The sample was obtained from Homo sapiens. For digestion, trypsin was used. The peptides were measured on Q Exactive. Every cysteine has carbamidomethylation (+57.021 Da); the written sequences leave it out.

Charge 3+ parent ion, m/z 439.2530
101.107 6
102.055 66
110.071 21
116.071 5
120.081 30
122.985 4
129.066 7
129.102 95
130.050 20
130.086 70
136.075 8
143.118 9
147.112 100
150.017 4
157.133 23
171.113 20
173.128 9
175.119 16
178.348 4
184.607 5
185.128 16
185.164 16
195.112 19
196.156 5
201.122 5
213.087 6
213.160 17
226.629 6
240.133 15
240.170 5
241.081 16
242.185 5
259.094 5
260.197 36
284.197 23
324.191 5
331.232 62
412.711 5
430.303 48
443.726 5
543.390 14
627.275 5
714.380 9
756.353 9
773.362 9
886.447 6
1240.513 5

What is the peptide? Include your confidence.
KKEEEELVALK
Estimated probability: 99%

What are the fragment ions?
  101.107 a1
  102.055 Imm-E
  129.102 b2(2+)
  130.086 y1-NH3
  143.118 int. VA-CO
  147.112 y1
  157.133 int. AL-CO
  171.113 int. VA
  185.128 int. AL
  185.164 int. LV-CO
  213.160 int. LV
  240.170 b2-NH3
  241.081 int. EE-H2O
  242.185 y2-H2O
  259.094 int. EE
  260.197 y2
  284.197 int. LVA
  331.232 y3
  430.303 y4
  443.726 b7(2+)
  543.390 y5
  756.353 b6-NH3
  773.362 b6
  886.447 b7

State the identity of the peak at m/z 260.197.
m/z 260.197 is due to y2, that is, the last 2 residues (LK), charge 1+.

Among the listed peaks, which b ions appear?
b2, b6 and b7.

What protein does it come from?
Troponin T, fast skeletal muscle (TNNT3, P45378), residues 94 to 104; number of other genes with the same peptide: 1.

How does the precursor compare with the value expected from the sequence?
The calculated m/z comes out at 439.2538, for an error of -1.8 ppm.